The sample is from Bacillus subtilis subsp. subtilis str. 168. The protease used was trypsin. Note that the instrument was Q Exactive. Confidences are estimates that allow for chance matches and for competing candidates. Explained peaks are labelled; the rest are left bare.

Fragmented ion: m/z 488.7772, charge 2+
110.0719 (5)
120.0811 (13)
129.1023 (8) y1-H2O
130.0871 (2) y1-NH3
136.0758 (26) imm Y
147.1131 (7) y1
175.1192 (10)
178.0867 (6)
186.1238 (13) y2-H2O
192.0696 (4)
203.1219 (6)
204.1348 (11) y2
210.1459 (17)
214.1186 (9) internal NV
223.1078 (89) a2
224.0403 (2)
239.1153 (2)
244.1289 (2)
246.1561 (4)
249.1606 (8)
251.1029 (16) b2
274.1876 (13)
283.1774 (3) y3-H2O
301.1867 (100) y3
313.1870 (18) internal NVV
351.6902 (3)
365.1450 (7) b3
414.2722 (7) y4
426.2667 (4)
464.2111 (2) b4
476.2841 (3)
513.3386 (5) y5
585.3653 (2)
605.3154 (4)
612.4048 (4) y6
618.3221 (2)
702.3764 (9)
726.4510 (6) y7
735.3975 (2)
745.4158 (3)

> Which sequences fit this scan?
SYNVVIPGK 99%

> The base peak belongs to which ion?
At m/z 301.1867 the ion is y3, which denotes the last 3 residues (PGK), charge 1+.